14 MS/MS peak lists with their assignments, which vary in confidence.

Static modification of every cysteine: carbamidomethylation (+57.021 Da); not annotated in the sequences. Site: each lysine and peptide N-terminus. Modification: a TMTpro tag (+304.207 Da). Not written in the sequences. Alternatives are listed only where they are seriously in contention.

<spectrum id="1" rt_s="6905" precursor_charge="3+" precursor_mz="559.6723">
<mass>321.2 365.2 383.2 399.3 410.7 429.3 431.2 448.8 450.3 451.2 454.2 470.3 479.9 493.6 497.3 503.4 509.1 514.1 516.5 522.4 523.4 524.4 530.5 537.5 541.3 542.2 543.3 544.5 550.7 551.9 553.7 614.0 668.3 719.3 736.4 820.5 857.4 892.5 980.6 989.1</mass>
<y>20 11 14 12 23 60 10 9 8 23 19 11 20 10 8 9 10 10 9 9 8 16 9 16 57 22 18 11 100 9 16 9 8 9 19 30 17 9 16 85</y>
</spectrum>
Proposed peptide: no peptide assigned

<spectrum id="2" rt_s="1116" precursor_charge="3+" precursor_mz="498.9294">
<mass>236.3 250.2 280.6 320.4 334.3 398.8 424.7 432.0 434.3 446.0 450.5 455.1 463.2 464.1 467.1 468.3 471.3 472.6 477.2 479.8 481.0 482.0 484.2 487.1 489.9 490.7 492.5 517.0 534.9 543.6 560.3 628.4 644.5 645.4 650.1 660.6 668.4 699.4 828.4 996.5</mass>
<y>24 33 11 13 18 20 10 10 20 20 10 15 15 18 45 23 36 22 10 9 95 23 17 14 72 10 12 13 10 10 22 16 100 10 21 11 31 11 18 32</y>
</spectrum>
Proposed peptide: no reliable match

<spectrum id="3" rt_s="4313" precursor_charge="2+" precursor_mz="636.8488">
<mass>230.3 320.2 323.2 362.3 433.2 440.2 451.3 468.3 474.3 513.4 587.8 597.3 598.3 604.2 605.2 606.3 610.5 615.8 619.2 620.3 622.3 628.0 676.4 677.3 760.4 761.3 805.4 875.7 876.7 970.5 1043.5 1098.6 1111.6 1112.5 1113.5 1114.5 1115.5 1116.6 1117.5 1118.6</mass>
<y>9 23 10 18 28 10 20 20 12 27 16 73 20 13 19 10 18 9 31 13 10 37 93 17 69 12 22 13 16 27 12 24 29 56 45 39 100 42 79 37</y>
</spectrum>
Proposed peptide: YEYPIQR
ID confidence: more likely than not, 80%
Also possible: none of these [less likely, 20%]
Assignments: 440.2: a1 | 468.3: b1 | 513.4: y4 | 597.3: b2 | 598.3: b2 isotope | 628.0: precursor-H2O²⁺ | 676.4: y5 | 677.3: y5 isotope | 760.4: b3 | 761.3: b3 isotope | 805.4: y6 | 970.5: b5 | 1098.6: b6

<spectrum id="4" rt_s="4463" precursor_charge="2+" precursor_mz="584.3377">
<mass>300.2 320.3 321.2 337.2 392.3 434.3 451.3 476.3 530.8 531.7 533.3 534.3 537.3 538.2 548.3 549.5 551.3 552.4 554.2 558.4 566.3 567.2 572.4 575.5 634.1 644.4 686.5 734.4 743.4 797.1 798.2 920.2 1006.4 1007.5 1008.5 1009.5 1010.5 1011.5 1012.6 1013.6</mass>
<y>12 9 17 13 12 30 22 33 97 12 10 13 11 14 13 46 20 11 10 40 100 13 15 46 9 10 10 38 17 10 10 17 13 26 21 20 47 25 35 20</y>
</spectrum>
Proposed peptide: EPLVSYR
ID confidence: about even, 50%
Also possible: none of these [about even, 50%]
Assignments: 320.3: y2-H2O | 434.3: b1 | 575.5: precursor-H2O²⁺ | 644.4: b3 | 734.4: y6 | 743.4: b4

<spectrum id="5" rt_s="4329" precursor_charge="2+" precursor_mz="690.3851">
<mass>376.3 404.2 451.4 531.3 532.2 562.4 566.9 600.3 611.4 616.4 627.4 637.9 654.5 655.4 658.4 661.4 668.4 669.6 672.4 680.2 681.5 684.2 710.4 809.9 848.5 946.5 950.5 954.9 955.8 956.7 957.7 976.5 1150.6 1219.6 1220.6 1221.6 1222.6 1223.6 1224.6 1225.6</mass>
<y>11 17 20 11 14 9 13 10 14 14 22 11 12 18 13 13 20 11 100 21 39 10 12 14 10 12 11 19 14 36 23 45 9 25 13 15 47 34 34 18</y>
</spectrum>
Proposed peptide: VGTVTMGPSAR
ID confidence: highly likely, 90%
Elemental formula: C52[13C]7H103N15[15N]2O18S; Organism: Homo sapiens
Assignments: 376.3: a1 | 404.2: b1 | 562.4: b3 | 600.3: y6-H2O | 661.4: b4 | 681.5: precursor-H2O²⁺ | 950.5: b7 | 976.5: y10

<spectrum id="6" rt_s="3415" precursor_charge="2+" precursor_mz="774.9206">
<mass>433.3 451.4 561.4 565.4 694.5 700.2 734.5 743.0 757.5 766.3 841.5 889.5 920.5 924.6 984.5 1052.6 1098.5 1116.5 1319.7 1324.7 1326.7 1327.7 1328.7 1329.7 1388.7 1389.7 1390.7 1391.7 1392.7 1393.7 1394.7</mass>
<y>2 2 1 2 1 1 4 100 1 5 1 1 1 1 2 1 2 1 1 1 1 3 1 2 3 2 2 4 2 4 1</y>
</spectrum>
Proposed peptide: QQM[Oxidation]FENK
ID confidence: highly likely, 90%
Elemental formula: C55[13C]14H111N13[15N]4O20S; Organism: Homo sapiens
Assignments: 451.4: y1 | 561.4: b2 | 565.4: y2 | 694.5: y3 | 984.5: b5

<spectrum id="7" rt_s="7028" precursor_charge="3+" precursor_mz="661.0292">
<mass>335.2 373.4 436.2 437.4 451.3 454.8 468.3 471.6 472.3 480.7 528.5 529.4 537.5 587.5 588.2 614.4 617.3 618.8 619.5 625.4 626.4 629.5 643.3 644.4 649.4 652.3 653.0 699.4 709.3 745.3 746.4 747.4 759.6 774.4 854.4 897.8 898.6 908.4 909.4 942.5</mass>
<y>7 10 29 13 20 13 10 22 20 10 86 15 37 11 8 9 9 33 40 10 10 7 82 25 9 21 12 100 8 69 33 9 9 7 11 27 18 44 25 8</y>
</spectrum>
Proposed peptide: ATSPLVSLYPALECR
ID confidence: highly likely, 90%
Elemental formula: C82[13C]7H146N20[15N]2O26S; Organism: Homo sapiens
Assignments: 335.2: y2 | 373.4: y6²⁺ | 454.8: y7²⁺ | 480.7: b7²⁺ | 528.5: b8-H2O²⁺ | 537.5: b8²⁺ | 618.8: b9²⁺ | 643.3: b4-H2O | 644.4: b4-H2O isotope | 709.3: y12²⁺ | 745.3: y6 | 746.4: y6 isotope | 759.6: b12²⁺ | 774.4: b5 | 908.4: y7 | 909.4: y7 isotope

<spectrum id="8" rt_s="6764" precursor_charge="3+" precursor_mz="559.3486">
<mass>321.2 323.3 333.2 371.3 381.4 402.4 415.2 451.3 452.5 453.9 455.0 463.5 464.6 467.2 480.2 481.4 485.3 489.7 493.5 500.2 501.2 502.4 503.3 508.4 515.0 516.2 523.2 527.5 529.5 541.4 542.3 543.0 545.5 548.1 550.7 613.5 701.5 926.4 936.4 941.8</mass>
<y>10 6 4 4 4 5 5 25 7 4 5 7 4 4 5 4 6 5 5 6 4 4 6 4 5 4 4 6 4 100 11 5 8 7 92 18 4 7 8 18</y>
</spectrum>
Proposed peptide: no confident match

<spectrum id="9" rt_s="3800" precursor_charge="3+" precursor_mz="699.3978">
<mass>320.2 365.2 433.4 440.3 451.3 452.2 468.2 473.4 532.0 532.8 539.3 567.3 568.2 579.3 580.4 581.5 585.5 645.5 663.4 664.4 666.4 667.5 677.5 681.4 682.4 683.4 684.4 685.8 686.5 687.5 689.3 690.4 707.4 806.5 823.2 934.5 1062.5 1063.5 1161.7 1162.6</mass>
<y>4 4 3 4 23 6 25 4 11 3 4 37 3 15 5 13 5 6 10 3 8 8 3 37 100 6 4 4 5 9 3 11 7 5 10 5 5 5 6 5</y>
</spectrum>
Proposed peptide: QGQSNSGVVQVQQK as its M+1 isotope
ID confidence: highly likely, 90%
Elemental formula: C76[13C]14H153N23[15N]4O29
Assignments: 451.3: y1 | 452.2: y1 isotope | 468.2: y5²⁺ | 532.0: b8²⁺ | 567.3: y7²⁺ | 579.3: y2 | 580.4: y2 isotope | 581.5: b9²⁺ | 645.5: b10²⁺ | 685.8: b11-H2O²⁺ | 689.3: y3-H2O | 690.4: y3-NH3 | 707.4: y3 | 806.5: y4 | 823.2: b13²⁺ or y13-H2O²⁺ | 934.5: y5 | 1062.5: b8 | 1161.7: b9 | 1162.6: b9 isotope

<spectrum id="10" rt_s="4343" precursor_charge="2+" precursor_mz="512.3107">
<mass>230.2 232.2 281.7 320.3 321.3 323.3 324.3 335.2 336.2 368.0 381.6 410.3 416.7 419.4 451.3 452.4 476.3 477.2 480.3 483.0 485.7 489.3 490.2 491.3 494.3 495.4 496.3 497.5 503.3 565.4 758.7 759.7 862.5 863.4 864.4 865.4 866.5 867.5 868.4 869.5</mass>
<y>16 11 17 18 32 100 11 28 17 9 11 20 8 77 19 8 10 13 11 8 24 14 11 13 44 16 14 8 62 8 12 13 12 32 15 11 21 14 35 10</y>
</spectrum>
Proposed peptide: not identified

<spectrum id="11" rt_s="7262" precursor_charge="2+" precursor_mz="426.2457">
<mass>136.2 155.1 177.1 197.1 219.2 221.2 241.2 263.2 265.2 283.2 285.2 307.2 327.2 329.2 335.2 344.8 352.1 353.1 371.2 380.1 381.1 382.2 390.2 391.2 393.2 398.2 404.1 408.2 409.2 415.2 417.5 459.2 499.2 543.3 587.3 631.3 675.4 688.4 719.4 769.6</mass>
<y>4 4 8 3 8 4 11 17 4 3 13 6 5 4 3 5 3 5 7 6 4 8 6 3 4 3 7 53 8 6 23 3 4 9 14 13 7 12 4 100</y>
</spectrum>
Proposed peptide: unassigned

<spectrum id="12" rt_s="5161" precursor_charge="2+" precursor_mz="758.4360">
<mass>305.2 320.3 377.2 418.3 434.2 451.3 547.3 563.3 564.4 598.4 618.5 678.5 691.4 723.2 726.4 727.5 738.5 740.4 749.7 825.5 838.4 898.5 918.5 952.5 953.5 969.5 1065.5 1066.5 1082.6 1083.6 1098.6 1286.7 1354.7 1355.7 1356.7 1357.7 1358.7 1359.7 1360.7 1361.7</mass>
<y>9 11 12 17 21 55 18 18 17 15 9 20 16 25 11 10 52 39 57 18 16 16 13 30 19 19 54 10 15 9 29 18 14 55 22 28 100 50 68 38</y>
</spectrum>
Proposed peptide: EEQFNIK
ID confidence: highly likely, 90%
Elemental formula: C56[13C]14H112N12[15N]4O20
Assignments: 434.2: b1 | 451.3: y1 | 547.3: y2-NH3 | 563.3: b2 | 564.4: y2 | 678.5: y3 | 691.4: b3 | 749.7: precursor-H2O²⁺ | 825.5: y4 | 838.4: b4 | 952.5: b5 | 1065.5: b6 | 1066.5: b6 isotope | 1082.6: y6 | 1083.6: y6 isotope

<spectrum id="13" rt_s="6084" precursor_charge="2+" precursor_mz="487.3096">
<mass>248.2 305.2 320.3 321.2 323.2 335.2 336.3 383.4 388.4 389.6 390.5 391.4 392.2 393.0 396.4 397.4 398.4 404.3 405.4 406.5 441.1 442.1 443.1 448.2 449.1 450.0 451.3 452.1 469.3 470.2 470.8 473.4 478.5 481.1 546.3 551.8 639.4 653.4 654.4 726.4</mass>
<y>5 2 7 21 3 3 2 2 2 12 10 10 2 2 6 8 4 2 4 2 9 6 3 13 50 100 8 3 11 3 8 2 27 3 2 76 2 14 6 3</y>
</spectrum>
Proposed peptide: unidentified

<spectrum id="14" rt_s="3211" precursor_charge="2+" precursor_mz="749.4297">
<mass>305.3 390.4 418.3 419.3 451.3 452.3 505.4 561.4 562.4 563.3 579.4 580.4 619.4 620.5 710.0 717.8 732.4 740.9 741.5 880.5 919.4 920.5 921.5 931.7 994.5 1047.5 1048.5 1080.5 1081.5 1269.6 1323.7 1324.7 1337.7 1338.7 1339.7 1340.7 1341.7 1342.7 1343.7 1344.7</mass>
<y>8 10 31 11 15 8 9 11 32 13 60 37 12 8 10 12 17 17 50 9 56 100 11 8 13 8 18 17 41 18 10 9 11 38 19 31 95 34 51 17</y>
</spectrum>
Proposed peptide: LSNQGDQK
ID confidence: more likely than not, 80%
Also possible: none of these [less likely, 20%]
Assignments: 390.4: a1 | 418.3: b1 | 419.3: b1 isotope | 451.3: y1 | 505.4: b2 | 561.4: y2-H2O | 562.4: y2-NH3 | 563.3: y2-NH3 isotope | 579.4: y2 | 619.4: b3 | 919.4: b6 | 1047.5: b7 | 1080.5: y7

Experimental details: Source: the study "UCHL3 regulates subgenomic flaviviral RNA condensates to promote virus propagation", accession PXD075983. Sample origin: Homo sapiens. Digestion enzyme: trypsin. MS instrument: Q Exactive HF | fragmentation: CID. Fragment tolerance: 0.5 m/z.